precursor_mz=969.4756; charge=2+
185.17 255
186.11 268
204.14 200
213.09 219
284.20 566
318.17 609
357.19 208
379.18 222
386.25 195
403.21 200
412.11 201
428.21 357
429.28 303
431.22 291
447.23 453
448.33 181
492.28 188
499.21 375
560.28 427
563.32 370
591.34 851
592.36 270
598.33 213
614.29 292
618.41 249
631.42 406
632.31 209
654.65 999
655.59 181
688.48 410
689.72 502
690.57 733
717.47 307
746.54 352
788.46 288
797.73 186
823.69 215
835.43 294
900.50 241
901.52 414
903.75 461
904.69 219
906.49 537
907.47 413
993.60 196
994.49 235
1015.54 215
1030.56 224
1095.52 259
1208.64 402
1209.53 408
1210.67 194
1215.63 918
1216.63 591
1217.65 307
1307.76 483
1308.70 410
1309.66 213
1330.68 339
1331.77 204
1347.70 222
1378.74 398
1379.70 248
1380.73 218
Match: LVAFC(cam)PFASSQVALENAN
Conf.: secure, 99%
Alternative assignments: none
Error: +0.7 ppm; Matched intensity: 44%; Observed mass: 1936.937 Da
Annotated peaks:
204.14 y2
318.17 y3
447.23 y4
560.28 y5
631.42 y6
1347.70 y13
213.09 b2
284.20 b3
431.22 b4
591.34 b5
688.48 b6
835.43 b7
906.49 b8
993.60 b9
1208.64 b11
1307.76 b12
1378.74 b13
186.11 y2-H2O
614.29 y6-NH3
1015.54 y10-NH3
185.17 a2
563.32 a5
448.33 y4 M+1
592.36 b5 M+1
632.31 y6 M+1
1308.70 b12 M+1
1379.70 b13 M+1

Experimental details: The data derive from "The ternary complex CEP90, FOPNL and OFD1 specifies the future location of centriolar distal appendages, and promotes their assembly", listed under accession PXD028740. The biological material was derived from Homo sapiens. Digestion: trypsin. Spectra from Orbitrap Fusion, fragmentation method CID. MS2 resolution: low (0.5 m/z tolerance).